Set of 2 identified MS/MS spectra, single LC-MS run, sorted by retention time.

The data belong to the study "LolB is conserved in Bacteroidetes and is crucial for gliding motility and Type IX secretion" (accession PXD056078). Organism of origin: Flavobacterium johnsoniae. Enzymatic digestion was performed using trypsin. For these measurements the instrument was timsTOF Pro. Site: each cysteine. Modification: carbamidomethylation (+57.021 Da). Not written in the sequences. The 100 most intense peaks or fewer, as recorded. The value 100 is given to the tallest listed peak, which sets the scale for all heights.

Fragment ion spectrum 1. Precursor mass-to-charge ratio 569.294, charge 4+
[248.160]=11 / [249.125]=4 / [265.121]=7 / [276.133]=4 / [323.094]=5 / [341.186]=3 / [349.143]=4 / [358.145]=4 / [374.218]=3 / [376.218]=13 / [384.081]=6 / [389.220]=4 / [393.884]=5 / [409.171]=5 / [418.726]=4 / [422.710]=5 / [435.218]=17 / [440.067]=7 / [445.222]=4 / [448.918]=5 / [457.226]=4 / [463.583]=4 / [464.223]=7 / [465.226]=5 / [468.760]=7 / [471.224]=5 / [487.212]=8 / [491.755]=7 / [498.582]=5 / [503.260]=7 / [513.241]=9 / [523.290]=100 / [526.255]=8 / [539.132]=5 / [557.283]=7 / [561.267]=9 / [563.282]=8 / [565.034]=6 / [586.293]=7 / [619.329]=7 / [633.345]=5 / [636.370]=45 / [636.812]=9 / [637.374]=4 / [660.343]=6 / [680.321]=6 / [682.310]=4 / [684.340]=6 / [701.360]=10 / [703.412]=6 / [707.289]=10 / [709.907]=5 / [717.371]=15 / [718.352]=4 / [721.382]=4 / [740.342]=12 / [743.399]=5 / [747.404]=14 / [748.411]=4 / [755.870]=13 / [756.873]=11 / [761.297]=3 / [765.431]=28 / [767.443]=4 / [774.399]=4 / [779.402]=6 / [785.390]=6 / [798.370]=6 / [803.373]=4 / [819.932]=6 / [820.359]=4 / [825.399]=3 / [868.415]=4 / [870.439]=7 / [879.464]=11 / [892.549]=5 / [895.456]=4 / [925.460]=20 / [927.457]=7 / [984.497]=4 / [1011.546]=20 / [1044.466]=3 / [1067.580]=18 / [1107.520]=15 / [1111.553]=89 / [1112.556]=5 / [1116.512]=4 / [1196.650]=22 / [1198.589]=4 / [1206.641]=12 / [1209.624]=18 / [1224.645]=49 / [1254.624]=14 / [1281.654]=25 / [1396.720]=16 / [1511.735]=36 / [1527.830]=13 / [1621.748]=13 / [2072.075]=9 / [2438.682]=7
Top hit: ANKGPHYTLEIGNDQIFQTK - 99%
Calculated mass: 2273.1440 Da; Taxon: Flavobacterium johnsoniae
Peak labels: 248.160 y2, 376.218 y3, 523.290 y4, 636.370 y5, 879.464 y7, 435.218 b8++, 491.755 b9++, 1111.553 b10, 1224.645 b11, 1281.654 b12, 755.870 b14++, 747.404 y6-NH3, 895.456 y15-NH3++, 2072.075 y18-NH3, 1206.641 b11-H2O, 1621.748 b15-NH3, 1196.650 a11, 565.034 precursor-NH3++++, 276.133 int. FQ, 389.220 int. QIF, 637.374 y5 isotope, 748.411 y6-NH3 isotope, 1112.556 b10 isotope

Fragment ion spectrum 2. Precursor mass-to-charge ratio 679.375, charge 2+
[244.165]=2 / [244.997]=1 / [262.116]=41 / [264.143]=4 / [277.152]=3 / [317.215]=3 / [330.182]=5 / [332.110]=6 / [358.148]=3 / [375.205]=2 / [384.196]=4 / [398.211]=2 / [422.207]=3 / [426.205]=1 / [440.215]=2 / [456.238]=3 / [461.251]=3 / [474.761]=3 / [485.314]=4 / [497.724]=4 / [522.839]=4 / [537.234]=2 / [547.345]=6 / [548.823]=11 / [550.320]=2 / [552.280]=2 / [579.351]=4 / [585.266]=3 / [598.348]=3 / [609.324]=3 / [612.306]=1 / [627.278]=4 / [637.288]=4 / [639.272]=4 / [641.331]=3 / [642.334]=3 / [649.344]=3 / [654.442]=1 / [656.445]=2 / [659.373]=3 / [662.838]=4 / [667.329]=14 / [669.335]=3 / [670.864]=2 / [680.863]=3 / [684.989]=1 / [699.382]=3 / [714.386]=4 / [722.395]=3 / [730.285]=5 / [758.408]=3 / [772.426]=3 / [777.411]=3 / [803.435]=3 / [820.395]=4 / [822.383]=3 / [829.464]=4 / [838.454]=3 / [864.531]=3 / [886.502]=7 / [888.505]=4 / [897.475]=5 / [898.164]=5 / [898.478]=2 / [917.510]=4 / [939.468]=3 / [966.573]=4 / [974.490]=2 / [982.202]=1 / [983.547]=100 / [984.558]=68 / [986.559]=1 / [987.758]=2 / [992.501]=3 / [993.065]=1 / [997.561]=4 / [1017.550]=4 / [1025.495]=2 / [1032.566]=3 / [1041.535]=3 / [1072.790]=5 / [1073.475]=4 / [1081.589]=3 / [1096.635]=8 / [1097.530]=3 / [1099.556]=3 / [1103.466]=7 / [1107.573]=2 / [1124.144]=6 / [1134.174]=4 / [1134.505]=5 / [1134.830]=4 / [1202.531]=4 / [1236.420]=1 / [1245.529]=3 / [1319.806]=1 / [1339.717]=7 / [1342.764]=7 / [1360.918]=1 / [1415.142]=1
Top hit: FNIPNINLDGLK - 90%
Calculated mass: 1356.7402 Da; Taxon: Flavobacterium johnsoniae
Peak labels: 317.215 y3, 659.373 y6, 886.502 y8, 983.547 y9, 1096.635 y10, 548.823 y10++, 262.116 b2, 375.205 b3, 699.382 b6, 1041.535 b9, 670.864 precursor-NH3++, 984.558 y9 isotope